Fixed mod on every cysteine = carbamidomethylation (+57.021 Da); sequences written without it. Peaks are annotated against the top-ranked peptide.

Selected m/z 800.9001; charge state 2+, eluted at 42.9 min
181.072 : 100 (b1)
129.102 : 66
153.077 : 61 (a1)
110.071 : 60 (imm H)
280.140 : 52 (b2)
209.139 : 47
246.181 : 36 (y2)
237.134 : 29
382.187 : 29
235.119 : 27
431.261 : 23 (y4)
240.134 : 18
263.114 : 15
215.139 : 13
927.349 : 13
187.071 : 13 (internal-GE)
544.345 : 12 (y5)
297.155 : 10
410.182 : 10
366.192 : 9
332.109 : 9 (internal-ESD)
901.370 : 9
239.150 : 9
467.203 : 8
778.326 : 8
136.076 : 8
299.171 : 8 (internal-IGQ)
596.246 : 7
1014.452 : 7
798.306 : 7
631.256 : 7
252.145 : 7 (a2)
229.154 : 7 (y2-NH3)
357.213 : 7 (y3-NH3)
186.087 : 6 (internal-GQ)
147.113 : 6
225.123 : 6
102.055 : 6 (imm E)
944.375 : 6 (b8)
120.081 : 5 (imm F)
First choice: (+43.01)-HVFGESDELIGQKV, probability 90%
Monoisotopic mass: 1599.7893 Da | Precursor mass error: -2.3 ppm | From protein: Triosephosphate isomerase (TPI1, P60174) | Measured neutral mass: 1599.786 Da | Stretches of unproven order: F3-E8, G11-Q12, K13-V14

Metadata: This one is from Homo sapiens. Experimental condition: clinical group: histologically normal; time: adult; material: monocytes; extract: basic reversed-phase peptide fractionation; method: basic reversed-phase fractionation, LTQ Orbitrap Velos; fraction: 14. The fragments were produced by HCD.